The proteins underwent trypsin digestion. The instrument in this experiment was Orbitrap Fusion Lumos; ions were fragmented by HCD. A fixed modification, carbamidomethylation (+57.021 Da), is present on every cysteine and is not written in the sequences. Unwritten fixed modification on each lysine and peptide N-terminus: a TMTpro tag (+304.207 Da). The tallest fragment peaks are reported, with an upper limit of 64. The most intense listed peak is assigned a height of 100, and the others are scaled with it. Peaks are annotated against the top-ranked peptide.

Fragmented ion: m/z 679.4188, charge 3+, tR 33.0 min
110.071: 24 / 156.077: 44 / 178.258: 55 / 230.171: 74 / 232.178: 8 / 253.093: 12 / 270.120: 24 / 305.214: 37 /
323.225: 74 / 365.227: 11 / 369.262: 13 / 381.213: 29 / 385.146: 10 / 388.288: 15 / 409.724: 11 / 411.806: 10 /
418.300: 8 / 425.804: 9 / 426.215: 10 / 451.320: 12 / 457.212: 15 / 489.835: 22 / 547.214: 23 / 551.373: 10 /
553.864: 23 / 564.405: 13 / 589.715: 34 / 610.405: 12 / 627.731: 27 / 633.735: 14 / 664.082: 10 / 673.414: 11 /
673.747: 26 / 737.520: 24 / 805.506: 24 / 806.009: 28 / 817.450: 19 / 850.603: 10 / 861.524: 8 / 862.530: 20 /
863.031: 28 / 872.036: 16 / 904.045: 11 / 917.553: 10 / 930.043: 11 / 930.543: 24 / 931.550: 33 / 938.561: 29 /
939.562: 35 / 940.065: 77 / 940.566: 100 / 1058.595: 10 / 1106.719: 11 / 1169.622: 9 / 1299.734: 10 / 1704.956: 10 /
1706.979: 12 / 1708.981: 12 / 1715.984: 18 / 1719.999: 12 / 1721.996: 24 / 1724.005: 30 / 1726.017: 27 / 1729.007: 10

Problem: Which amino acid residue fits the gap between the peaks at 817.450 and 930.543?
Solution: Observed difference: 113.093. Matching residue: leucine or isoleucine (L/I). Residue mass: 113.084.

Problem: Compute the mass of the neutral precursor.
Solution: 2035.235 Da; that is (m/z − 1.00728) times 3.

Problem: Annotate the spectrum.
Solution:
y1 +H: 156.077
y2 +N: 270.120
y3 +N[+0.9840]: 385.146
y4 +K: 817.450
y5 +L: 930.543
y6 +Q: 1058.595
y8 +IQ: 1299.734
b1 +K: 737.520
b1++: 369.262
b2 +I: 850.603
b2++: 425.804
b3++ +Q: 489.835
b4 +Q: 1106.719
b4++: 553.864
b5++ +L: 610.405
y2-NH3: 253.093
y7-NH3: 1169.622
precursor-H2O+++: 673.414
precursor-NH3+++: 673.747
immonium H: 110.071
intact tag: 305.214

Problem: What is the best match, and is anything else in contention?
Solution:
* KIQQLKN[+0.9840]NH, probable, 85%
* KIQQLKNN[+0.9840]H, unlikely, 15%
Same sequence; the site is what is uncertain.

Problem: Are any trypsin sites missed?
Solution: Uncut after K1 and K6; total 2.

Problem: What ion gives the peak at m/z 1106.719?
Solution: Peak m/z 1106.719 -> b4: the first 4 residues (KIQQ), charge 1+.